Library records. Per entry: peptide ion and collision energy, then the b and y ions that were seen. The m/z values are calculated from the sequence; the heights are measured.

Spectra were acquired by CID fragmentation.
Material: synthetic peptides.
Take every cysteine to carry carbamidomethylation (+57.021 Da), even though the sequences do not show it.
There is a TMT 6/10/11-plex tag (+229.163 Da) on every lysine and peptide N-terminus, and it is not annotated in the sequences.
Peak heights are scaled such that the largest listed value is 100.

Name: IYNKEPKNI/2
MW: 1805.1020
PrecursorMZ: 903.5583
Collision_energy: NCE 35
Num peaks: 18
343.254 11 b1
506.318 6 b2
553.834 4 b5 2+
593.882 4 y6 2+
603.403 2 y3
620.361 6 b3
650.903 8 y7 2+
700.456 80 y4
732.435 28 y8 2+
780.990 39 b7 2+
829.498 17 y5
838.011 100 b8 2+
977.618 16 b4
1106.661 70 b5
1186.756 8 y6
1203.714 1 b6
1300.799 9 y7
1463.862 22 y8

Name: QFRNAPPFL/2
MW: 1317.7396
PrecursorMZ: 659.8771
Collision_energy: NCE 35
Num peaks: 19
279.170 4 y2
358.229 16 b1
376.223 15 y3
388.224 15 b4 2+
423.743 18 b5 2+
472.269 43 b6 2+
473.276 100 y4
481.266 2 y8 2+
505.297 7 b2
520.796 39 b7 2+
544.313 5 y5
594.330 51 b8 2+
661.398 2 b3
775.441 14 b4
814.457 5 y7
846.478 57 b5
943.531 6 b6
961.525 19 y8
1187.652 2 b8

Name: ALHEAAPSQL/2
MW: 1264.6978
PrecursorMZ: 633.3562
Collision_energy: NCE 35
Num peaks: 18
260.160 4 y2
347.193 2 y3
376.219 4 b5 2+
411.737 11 b6 2+
414.291 2 b2
426.714 4 y8 2+
444.245 53 y4
460.264 7 b7 2+
503.780 5 b8 2+
515.282 11 y5
551.350 5 b3
567.809 19 b9 2+
586.320 2 y6
680.393 8 b4
715.362 1 y7
751.430 19 b5
822.467 100 b6
1006.552 3 b8

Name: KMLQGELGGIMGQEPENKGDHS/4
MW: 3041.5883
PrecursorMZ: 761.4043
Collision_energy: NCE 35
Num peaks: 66
243.109 3 y2
258.143 1 y5 3+
294.218 3 b1 2+
358.136 3 y3
359.738 5 b2 2+
371.523 1 y8 3+
386.711 3 y5 2+
414.537 3 y9 3+
415.157 5 y4
416.280 8 b3 2+
443.733 7 y6 2+
480.309 12 b4 2+
508.254 5 y7 2+
519.910 2 y12 3+
556.780 42 y8 2+
557.605 12 y13 3+
573.341 37 b6 2+
576.612 4 y14 3+
587.428 12 b1
595.619 4 y15 3+
621.302 7 y9 2+
629.883 17 b7 2+
633.314 3 y16 3+
658.394 51 b8 2+
685.331 4 y10 2+
686.905 85 b9 2+
695.335 14 y18 3+
713.842 17 y11 2+
718.469 12 b2
738.022 10 y19 3+
743.447 100 b10 2+
772.415 6 y5
775.716 2 y20 3+
779.362 7 y12 2+
808.967 37 b11 2+
819.396 2 y21 3+
831.553 5 b3
835.904 3 y13 2+
837.478 19 b12 2+
864.415 7 y14 2+
876.820 11 b18 3+
886.458 20 y6
892.925 11 y15 2+
895.827 6 b19 3+
901.507 31 b13 2+
934.170 22 b20 3+
949.467 8 y16 2+
959.611 7 b4
966.028 63 b14 2+
979.856 4 b21 3+
1013.989 2 y17 2+
1014.555 2 b15 2+
1015.501 4 y7
1016.633 4 b5
1042.499 6 y18 2+
1079.076 4 b16 2+
1106.529 2 y19 2+
1112.553 24 y8
1136.098 1 b17 2+
1145.675 5 b6
1241.596 3 y9
1258.759 3 b7
1315.781 4 b8
1372.802 1 b9
1426.676 2 y11
1485.886 3 b10